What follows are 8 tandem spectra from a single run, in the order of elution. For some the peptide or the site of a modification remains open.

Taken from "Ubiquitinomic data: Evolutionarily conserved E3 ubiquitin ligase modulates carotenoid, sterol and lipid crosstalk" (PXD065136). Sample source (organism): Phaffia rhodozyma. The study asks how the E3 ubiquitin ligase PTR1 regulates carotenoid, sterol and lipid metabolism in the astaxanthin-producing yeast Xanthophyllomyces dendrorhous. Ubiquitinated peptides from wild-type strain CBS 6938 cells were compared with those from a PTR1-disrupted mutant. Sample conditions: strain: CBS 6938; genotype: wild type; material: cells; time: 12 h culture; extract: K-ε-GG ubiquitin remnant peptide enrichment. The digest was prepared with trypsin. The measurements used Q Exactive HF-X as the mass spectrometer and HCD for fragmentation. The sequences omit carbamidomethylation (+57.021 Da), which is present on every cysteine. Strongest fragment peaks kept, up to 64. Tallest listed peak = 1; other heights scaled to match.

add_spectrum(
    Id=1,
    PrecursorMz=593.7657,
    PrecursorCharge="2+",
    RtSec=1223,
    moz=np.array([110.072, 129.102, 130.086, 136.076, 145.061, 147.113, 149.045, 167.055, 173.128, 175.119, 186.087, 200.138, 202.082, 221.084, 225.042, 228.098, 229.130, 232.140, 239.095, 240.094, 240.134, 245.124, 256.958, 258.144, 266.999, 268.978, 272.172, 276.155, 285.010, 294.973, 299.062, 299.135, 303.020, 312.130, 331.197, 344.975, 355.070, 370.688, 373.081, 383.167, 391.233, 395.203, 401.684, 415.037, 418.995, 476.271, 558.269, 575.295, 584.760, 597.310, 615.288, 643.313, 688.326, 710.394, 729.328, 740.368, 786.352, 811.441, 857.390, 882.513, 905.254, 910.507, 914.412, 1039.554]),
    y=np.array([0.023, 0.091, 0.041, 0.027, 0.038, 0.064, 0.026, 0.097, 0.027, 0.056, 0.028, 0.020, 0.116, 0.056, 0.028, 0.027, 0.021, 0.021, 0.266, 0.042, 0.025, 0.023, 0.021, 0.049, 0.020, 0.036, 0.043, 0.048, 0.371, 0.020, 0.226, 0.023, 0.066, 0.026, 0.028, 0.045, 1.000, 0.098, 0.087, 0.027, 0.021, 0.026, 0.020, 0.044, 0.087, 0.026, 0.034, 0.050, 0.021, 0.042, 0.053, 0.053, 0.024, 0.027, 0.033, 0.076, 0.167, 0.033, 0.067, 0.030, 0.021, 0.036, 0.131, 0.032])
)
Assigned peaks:
175.119: y1+ +R
232.140: y2+ +G
395.203: y3+ +Y
558.269: y4+ +Y
615.288: y5+ +G
729.328: y6+ +N
786.352: y7+ +G
857.390: y8+ +A
914.412: y9+ +G
145.061: b2+ +SG
202.082: b3+ +G
312.130: b5-H2O+
383.167: b6-H2O+
584.760: precursor-H2O++
136.076: imm(Y)
Ranked matches:
* SGGAGAGNGYYGR, probability 99%
Order not fixed by the main ion series: S1-G2
Likely co-fragmented peptide: TRNPQITVEK/2 at m/z 593.33, with y1+ 147.113, y2+ 276.155, y4+ 476.271, b5+ 597.310, b6+ 710.394, b7+ 811.441, b8+ 910.507, b9+ 1039.554

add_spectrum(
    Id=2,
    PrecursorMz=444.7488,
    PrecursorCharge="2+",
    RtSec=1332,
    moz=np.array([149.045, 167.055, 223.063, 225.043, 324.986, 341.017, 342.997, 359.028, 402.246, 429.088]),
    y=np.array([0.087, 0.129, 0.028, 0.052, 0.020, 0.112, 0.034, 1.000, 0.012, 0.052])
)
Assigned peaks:
402.246: y4+
Ranked matches:
* GSSAALGVAR, probability 60%
* another sequence or form, probability 40%

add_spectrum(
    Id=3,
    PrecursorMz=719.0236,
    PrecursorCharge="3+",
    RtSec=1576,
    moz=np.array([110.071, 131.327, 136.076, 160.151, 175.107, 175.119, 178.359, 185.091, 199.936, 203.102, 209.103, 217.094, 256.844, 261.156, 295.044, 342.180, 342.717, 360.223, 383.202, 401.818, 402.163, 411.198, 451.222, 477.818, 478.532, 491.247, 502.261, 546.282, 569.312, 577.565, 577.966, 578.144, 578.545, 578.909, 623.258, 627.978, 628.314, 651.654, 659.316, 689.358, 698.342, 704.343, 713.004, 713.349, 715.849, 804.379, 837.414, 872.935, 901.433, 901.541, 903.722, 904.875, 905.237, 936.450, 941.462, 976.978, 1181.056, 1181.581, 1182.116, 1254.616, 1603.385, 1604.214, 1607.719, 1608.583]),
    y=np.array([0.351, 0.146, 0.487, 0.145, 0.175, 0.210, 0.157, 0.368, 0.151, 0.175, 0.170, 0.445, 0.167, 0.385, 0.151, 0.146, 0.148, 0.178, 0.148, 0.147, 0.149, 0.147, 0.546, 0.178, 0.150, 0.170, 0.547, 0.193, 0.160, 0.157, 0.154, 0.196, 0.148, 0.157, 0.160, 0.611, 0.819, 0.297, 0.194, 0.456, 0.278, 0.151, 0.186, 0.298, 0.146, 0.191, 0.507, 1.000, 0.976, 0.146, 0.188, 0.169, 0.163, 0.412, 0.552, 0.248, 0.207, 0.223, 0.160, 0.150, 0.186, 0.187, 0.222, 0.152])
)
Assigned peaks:
175.119: y1+ +R
689.358: y6+
804.379: y7+ +D
901.433: y8+ +P
451.222: y8++
715.849: y13++
837.414: y15++ +SR
872.935: y16++ +A
941.462: y17++ +H
627.978: y17+++
976.978: y18++ +A
651.654: y18+++
203.102: b2+ +TT
411.198: b4+ +AH
546.282: b11++
1254.616: b12+ +Y
185.091: b2-H2O+
175.107: a2+
383.202: a4+
713.349: precursor-NH3+++
209.103: internal-AH
110.071: imm(H)
136.076: imm(Y)
628.314: y17+++ 13C
Ranked matches:
* TTAHASRPPATYPDSTQTPR, probability 99%
Order not fixed by the main ion series: S6-R7, P8-T11, S15-P19

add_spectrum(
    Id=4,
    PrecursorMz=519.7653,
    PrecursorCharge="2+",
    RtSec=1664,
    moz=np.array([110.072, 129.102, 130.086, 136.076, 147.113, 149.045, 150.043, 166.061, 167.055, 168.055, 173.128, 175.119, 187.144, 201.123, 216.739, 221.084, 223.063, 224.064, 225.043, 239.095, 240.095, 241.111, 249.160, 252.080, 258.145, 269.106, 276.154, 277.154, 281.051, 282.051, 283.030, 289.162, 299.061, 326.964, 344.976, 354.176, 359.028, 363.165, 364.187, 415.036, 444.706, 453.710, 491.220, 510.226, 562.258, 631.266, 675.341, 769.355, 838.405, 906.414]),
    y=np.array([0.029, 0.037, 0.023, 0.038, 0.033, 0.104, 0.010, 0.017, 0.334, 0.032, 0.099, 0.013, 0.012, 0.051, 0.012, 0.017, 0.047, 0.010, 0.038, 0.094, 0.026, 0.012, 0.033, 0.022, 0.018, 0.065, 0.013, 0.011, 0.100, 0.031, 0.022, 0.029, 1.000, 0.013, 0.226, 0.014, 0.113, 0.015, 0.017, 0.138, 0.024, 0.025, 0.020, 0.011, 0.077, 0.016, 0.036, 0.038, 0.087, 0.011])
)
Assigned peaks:
175.119: y1+ +R
289.162: y3+ +GG
491.220: y5+ +SD
562.258: y6+ +A
675.341: y7+ +I
838.405: y8+ +Y
201.123: b2+ +TV
364.187: b3+ +Y
173.128: a2+
136.076: imm(Y)
Ranked matches:
* TVYIASDGGR, probability 90%
Order not fixed by the main ion series: T1-V2, S6-D7

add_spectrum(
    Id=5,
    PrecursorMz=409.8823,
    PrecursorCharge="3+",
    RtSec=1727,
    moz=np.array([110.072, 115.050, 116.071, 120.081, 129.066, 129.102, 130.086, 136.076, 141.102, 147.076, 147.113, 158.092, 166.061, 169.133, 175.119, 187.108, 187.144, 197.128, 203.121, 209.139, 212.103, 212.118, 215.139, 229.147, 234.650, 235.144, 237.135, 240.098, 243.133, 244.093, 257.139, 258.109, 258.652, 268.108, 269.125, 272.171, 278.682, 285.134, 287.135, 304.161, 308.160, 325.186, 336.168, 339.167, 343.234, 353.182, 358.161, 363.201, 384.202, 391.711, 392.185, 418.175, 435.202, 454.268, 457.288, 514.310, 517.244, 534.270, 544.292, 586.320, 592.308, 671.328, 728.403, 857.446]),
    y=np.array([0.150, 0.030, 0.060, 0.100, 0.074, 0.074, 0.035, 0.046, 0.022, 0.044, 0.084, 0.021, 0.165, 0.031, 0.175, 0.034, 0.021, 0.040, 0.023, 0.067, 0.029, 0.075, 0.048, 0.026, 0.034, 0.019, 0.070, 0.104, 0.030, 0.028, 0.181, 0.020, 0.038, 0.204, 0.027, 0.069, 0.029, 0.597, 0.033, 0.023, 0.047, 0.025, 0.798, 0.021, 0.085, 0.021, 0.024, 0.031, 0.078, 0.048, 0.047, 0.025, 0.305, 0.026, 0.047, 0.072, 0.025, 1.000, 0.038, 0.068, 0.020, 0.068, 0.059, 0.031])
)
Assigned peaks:
116.071: y1+ +P
272.171: y2+ +R
514.310: y3+ +K[GG]
728.403: y5+ +DV
857.446: y6+ +E
258.109: b2+ +EQ
240.098: b2-H2O+
353.182: b3-H2O+
Ranked matches:
* EQLEDVK[GG]RP, probability 90%
Order not fixed by the main ion series: E1-Q2, D5-V6

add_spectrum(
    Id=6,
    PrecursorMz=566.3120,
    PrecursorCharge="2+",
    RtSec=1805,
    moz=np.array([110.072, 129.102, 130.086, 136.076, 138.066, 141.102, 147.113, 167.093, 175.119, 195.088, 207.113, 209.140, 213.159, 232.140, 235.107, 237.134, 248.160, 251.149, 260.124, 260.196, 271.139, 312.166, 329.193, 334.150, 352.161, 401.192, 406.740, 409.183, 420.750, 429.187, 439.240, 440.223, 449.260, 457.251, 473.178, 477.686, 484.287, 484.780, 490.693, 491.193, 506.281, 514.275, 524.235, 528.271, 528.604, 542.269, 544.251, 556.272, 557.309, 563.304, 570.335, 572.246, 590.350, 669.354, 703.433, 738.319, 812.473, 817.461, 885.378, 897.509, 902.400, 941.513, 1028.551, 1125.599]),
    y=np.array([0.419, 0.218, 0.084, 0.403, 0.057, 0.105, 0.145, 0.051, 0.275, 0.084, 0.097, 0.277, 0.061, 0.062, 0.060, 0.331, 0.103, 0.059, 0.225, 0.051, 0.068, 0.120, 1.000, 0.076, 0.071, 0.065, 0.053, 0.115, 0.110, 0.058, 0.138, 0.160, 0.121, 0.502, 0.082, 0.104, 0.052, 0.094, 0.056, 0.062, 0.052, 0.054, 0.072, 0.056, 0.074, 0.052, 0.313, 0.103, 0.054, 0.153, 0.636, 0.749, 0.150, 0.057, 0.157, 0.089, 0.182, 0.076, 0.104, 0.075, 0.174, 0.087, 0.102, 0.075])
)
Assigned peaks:
147.113: y1+ +K
248.160: y2+ +T
590.350: y5+ +TIQ
703.433: y6+ +L
420.750: y7++ +H
897.509: y8+ +G
449.260: y8++
484.780: y9++ +A
235.107: b2+ +YA
429.187: b4+ +GH
542.269: b5+ +L
129.102: y1-H2O+
130.086: y1-NH3+
207.113: a2+
401.192: a4+
514.275: a5+
557.309: precursor-H2O++
110.072: imm(H)
136.076: imm(Y)
Ranked matches:
* YAGHLTIQTK, probability 99%
Order not fixed by the main ion series: T6-Q8

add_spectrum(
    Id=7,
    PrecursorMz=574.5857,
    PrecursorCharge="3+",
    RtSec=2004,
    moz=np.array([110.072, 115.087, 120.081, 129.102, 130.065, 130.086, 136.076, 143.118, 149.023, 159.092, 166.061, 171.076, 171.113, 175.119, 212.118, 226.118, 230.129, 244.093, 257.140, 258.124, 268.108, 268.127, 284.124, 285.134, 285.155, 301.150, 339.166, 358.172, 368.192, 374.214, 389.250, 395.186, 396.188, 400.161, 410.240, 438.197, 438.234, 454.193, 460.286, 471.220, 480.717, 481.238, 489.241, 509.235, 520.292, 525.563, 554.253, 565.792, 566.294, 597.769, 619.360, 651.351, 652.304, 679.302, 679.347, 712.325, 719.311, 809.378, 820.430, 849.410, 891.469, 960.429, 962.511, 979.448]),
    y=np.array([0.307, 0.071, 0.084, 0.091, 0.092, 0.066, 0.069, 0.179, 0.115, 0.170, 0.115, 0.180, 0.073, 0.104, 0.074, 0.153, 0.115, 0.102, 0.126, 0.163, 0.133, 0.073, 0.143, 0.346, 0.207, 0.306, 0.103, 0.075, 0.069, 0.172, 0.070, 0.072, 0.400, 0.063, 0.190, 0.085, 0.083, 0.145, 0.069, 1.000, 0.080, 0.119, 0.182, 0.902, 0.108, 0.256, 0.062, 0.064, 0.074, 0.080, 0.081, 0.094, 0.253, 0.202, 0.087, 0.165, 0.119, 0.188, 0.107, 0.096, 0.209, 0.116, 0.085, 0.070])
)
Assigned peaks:
175.119: y1+ +R
374.214: y4+ +AAG
489.241: y5+ +D
652.304: y6+ +Y
395.186: y7++ +H
960.429: y10+ +GGG
480.717: y10++
554.253: y11++ +F
597.769: y12++ +S
719.311: y14++ +DQ
525.563: y15+++ +H
285.134: b2+ +FH
400.161: b3+ +D
257.140: a2+
110.072: imm(H)
120.081: imm(F)
136.076: imm(Y)
Ranked matches:
* FHDQSFGGGHYDAAGR, probability 99%
Order not fixed by the main ion series: A13-G15

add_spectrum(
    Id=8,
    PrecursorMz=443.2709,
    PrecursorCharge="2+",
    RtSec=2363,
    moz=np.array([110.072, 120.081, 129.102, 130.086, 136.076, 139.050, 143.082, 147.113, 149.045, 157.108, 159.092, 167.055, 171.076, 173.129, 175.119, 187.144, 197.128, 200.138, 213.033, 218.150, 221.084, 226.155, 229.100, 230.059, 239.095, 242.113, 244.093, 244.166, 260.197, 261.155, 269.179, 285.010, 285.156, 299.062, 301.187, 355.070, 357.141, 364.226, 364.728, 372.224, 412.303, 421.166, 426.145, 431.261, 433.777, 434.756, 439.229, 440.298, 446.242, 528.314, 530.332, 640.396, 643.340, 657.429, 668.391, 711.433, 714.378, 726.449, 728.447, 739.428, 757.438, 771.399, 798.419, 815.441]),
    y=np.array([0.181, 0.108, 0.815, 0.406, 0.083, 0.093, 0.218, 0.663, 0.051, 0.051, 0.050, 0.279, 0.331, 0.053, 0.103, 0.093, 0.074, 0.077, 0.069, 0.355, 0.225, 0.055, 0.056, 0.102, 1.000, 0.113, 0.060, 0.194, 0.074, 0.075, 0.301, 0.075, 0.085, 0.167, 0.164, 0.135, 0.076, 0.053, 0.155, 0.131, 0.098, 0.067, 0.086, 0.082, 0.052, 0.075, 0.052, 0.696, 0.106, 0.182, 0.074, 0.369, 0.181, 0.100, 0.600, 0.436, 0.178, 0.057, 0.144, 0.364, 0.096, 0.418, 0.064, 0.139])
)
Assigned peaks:
147.113: y1+ +K
218.150: y2+ +A
446.242: y4+ +PM
440.298: b4+
269.179: b5++ +P
668.391: b6+ +M
739.428: b7+ +A
129.102: y1-H2O+
130.086: y1-NH3+
200.138: y2-H2O+
412.303: a4+
640.396: a6+
711.433: a7+
434.756: precursor-NH3++
Ranked matches:
* RLGLPMAK, probability 98%
Order not fixed by the main ion series: R1-L4